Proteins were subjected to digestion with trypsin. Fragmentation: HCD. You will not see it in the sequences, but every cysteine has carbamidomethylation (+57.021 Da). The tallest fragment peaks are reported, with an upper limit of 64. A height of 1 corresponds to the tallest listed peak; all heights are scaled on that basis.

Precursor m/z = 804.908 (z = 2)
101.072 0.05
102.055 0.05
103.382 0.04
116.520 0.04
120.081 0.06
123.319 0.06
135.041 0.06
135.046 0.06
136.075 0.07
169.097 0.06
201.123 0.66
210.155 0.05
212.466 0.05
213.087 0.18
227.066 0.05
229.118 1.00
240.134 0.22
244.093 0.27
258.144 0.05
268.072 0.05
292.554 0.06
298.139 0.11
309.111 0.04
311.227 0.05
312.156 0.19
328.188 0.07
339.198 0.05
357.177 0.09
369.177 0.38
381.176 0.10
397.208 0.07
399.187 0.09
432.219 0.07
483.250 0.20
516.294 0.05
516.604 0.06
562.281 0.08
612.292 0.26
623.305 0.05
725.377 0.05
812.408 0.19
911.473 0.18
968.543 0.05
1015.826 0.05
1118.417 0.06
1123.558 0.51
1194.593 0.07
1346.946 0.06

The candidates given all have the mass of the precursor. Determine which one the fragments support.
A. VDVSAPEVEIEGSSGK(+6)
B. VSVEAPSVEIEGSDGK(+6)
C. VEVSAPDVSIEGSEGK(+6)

Which one? C, VEVSAPDVSIEGSEGK(+6). The b and y ion matches total 3 for A, 4 for B and 12 for C.

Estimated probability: 99%
Peaks accounted for: b2 at 229.118 | a2 at 201.123 | y11 at 1123.558 | y6 at 612.292 | VSA-H2O internal at 240.134 | y5 at 483.250 | PDV internal at 312.156 | y8 at 812.408 | PD internal at 213.087 | y9 at 911.473 | PDVS internal at 399.187 | y11 2+ at 562.281 | y12 at 1194.593 | b4-H2O at 397.208 | b3 at 328.188 | AP internal at 169.097 | VSA internal at 258.144 | y7 at 725.377 | imm. E at 102.055 | y2 at 210.155 | y3 at 339.198